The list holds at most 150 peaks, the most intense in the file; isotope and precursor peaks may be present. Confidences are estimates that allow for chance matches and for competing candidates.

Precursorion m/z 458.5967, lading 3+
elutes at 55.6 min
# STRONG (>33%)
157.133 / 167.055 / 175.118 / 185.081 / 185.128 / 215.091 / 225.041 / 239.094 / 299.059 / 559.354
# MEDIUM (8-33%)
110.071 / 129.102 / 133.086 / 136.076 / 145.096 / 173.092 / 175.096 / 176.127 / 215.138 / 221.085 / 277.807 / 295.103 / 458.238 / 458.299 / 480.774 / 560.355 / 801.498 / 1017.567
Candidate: IATASEK[GG]GTLIR [90%]
Modifications: a diglycine remnant of ubiquitin on K7; Molecular formula: C58H104N18O20; Intensity explained: 33%; Cleavages seen: 5 of 11; From protein: WD repeat domain phosphoinositide-interacting protein 3 (WDR45B, Q5MNZ6); Protein's organism: Homo sapiens; Measured neutral mass: 1372.768 Da; Order taken from the database: I1-A2, T3-A4, S5-E6, G8-I11
What each peak is: 157.133 a2, 175.118 y1, 185.128 b2, 559.354 y5, 560.355 y5 13C, 801.498 y6, 1017.567 y8

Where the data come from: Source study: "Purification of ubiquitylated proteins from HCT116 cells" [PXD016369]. Sample: Homo sapiens. Sample details: strain: HCT116; material: cells; health: colon carcinoma; treatment: untreated; dose: 0 M; time: 0 min; extract: di-Gly peptide enrichment of TUBE-captured ubiquitylated proteins. The protease used was trypsin. Which instrument? Q Exactive.